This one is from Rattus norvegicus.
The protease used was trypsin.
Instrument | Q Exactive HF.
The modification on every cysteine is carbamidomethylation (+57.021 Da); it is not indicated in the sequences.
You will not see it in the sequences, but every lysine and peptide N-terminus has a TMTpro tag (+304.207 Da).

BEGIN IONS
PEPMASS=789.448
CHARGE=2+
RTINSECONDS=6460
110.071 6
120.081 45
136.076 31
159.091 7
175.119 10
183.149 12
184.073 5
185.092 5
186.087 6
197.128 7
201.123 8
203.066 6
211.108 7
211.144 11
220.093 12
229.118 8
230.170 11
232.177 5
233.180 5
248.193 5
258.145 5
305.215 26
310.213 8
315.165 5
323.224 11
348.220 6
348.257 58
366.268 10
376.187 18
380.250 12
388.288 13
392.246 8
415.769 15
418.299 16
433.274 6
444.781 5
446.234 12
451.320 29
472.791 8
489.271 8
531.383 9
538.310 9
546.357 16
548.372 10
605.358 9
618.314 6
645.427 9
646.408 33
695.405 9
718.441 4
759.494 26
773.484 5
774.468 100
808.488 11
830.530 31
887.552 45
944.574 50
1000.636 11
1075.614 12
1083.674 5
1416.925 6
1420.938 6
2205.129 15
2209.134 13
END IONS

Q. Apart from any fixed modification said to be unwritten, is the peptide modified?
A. No, there is none to report.

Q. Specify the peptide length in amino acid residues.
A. It contains 12 residues.

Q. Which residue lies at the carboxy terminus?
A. Residue: asparagine (N).

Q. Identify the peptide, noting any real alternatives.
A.
  ILDIANMLGLSN | high

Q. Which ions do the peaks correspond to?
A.
b6: 944.57
b3: 646.41
b5: 830.53
tag ion: 305.22
b4: 759.49
b1: 418.30
y2: 220.09
b7: 1075.61
b2: 531.38
y2-NH3: 203.07
int GLS: 258.15
y3-H2O: 315.17

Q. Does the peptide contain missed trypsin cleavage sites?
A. Count: 0.

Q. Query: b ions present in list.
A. b1, b2, b3, b4, b5, b6 and b7.